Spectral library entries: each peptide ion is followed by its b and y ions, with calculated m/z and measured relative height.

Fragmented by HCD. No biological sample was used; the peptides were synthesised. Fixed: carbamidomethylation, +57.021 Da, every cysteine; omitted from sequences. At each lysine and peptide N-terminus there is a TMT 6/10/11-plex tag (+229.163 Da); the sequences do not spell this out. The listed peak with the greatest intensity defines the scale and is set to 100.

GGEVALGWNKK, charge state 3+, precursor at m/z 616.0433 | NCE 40
287.192	17	b1
344.213	13	b2
367.270	11	y2 2+
376.276	63	y1
424.292	15	y3 2+
473.256	98	b3
517.332	18	y4 2+
545.842	37	y5 2+
572.324	80	b4
602.384	23	y6 2+
637.903	24	y7 2+
643.361	100	b5
687.437	16	y8 2+
733.534	11	y2
735.927	10	b10 2+
751.958	3	y9 2+
756.445	39	b6
780.469	8	y10 2+
813.467	36	b7
847.577	19	y3
999.546	9	b8
1033.656	7	y4
1090.677	21	y5
1113.589	7	b9
1203.761	8	y6
1274.798	7	y7

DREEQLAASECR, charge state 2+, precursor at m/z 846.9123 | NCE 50
175.119	100	y1
335.150	93	y2
345.197	56	b1
464.192	5	y3
500.767	20	b6 2+
501.298	17	b2
536.285	22	b7 2+
551.224	9	y4
622.261	11	y5
630.341	6	b3
693.298	14	y6
759.383	47	b4
806.383	8	y7
887.442	28	b5
1000.526	9	b6
1071.563	6	b7

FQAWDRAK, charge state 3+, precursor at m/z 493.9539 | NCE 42
302.211	49	y3 2+
359.724	2	y4 2+
376.276	100	y1
377.239	26	b1
447.313	50	y2
452.764	3	y5 2+
505.297	58	b2
517.274	9	b6 2+
552.312	10	y7 2+
576.334	49	b3
603.414	4	y3
762.414	5	b4
877.441	14	b5
975.557	2	y6

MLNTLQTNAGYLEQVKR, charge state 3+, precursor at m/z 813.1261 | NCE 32
175.119	66	y1
266.692	5	y2 2+
316.226	4	y3 2+
361.211	95	b1
380.256	78	y4 2+
444.777	10	y5 2+
474.295	53	b2
501.319	14	y6 2+
532.377	11	y2
582.851	17	y7 2+
588.338	58	b3
611.361	34	y8 2+
631.445	9	y3
646.880	31	y9 2+
689.385	86	b4
703.901	19	y10 2+
754.425	47	y11 2+
802.469	100	b5
818.454	45	y12 2+
874.996	39	y13 2+
888.546	27	y5
925.520	40	y14 2+
930.528	51	b6
982.542	68	y15 2+
1001.630	30	y6
1031.576	38	b7
1039.084	77	y16 2+
1132.130	76	b16 2+
1145.619	14	b8
1164.694	12	y7
1216.656	11	b9
1221.715	37	y8
1273.677	10	b10
1292.752	16	y9
1406.795	19	y10
1436.740	8	b11
1507.843	18	y11
1635.902	11	y12
1678.867	7	b13

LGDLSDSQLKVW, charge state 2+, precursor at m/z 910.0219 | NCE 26
343.254	8	b1
400.276	1	b2
515.303	37	b3
628.387	7	b4
661.423	7	y3
715.419	3	b5
758.443	53	b10 2+
774.508	4	y4
807.977	100	b11 2+
830.446	36	b6
917.478	3	b7
989.598	32	y6
1045.536	4	b8
1104.625	4	y7
1158.620	8	b9
1191.657	7	y8
1304.741	33	y9
1419.768	2	y10
1476.790	9	y11

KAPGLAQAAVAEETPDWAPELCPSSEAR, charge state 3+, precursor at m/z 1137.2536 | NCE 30
175.119	5	y1
246.156	5	y2
462.231	3	y4
463.315	4	b5 2+
498.834	6	b6 2+
562.863	22	b7 2+
573.266	12	y10 2+
587.428	7	b1
598.382	38	b8 2+
608.785	3	y11 2+
633.900	88	b9 2+
646.315	28	y6
658.465	10	b2
683.435	78	b10 2+
718.953	49	b11 2+
783.474	45	b12 2+
806.346	19	y7
807.865	10	y14 2+
847.996	62	b13 2+
858.388	6	y15 2+
898.520	82	b14 2+
919.430	11	y8
996.661	4	b6
1004.559	21	b16 2+
1048.473	4	y9
1097.599	11	b17 2+
1133.118	24	b18 2+
1145.526	100	y10
1195.756	5	b8
1216.563	28	y11
1246.165	4	b20 2+
1266.793	9	b9
1302.707	5	b21 2+
1365.862	10	b10
1402.642	17	y12
1436.899	5	b11
1517.669	3	y13
1565.942	4	b12
1614.722	43	y14
1694.984	5	b13
1715.769	7	y15

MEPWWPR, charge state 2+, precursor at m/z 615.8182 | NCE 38
175.119	29	y1
272.172	43	y2
361.211	37	b1
458.251	11	y3
490.253	100	b2
587.306	27	b3
644.330	5	y4
741.383	88	y5
773.385	74	b4
870.426	11	y6
959.465	17	b5

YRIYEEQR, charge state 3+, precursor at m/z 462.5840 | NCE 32
175.119	34	y1
275.171	30	b2 2+
303.178	86	y2
331.713	3	b3 2+
362.667	3	y5 2+
393.234	8	b1
413.245	11	b4 2+
432.220	30	y3
477.766	36	b5 2+
497.259	3	y7 2+
542.287	100	b6 2+
549.335	1	b2
561.263	42	y4
606.317	35	b7 2+
724.326	34	y5
837.410	15	y6
954.525	2	b5
1083.567	2	b6

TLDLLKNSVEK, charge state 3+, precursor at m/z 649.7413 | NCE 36
331.218	25	b1
376.276	42	y1
444.302	17	b2
505.318	33	y2
559.329	100	b3
571.881	33	b6 2+
581.863	25	y6 2+
604.387	17	y3
628.903	21	b7 2+
638.405	21	y7 2+
672.413	46	b4
691.419	29	y4
694.948	100	y8 2+
721.953	17	b9 2+
752.461	25	y9 2+
785.497	21	b5
786.474	29	b10 2+
805.462	42	y5
809.003	33	y10 2+
1142.755	8	b6
1162.720	8	y6

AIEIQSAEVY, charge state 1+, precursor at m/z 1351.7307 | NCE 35
301.207	49	b1
414.291	35	b2
543.334	100	b3
656.418	26	b4
784.477	19	b5
871.509	11	b6
942.546	5	b7
1071.588	6	b8

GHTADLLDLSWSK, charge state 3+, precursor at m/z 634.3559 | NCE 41
212.629	4	b2 2+
263.153	9	b3 2+
287.192	3	b1
298.671	5	b4 2+
356.185	100	b5 2+
376.276	21	y1
412.727	15	b6 2+
424.251	14	b2
425.255	3	y5 2+
463.308	40	y2
469.269	2	b7 2+
525.298	5	b3
526.782	11	b8 2+
596.335	6	b4
649.387	15	y3
711.362	36	b5
736.419	17	y4
824.446	8	b6
849.503	3	y5
937.530	2	b7
964.530	4	y6
1052.557	6	b8

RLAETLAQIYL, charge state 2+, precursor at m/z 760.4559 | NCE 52
132.102	11	y1
295.165	19	y2
386.271	96	b1
400.745	100	b5 2+
457.287	41	b6 2+
492.806	13	b7 2+
499.355	18	b2
570.393	20	b3
699.435	92	b4
800.483	78	b5
913.567	49	b6
984.604	41	b7
1112.662	12	b8

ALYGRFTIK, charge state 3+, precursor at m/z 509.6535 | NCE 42
301.207	50	b1
376.276	100	y1
395.742	25	b5 2+
414.291	68	b2
447.292	2	y5 2+
475.803	4	y6 2+
489.360	47	y2
519.800	7	b7 2+
557.335	8	y7 2+
576.342	6	b8 2+
577.355	31	b3
590.407	39	y3
613.877	8	y8 2+
634.376	22	b4
737.476	25	y4

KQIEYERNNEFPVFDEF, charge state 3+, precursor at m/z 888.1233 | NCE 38
166.086	54	y1
294.218	14	b1 2+
295.129	5	y2
358.247	28	b2 2+
410.156	4	y3
414.789	14	b3 2+
479.310	26	b4 2+
557.224	3	y4
560.842	10	b5 2+
587.428	19	b1
625.363	15	b6 2+
715.487	9	b2
753.345	4	y6
760.435	8	b8 2+
817.457	19	b9 2+
828.571	5	b3
881.978	100	b10 2+
955.512	54	b11 2+
957.613	10	b4
1004.039	29	b12 2+
1053.573	17	b13 2+
1120.677	1	b5
1127.107	2	b14 2+
1184.620	11	b15 2+
1249.719	5	b6
1413.643	1	y11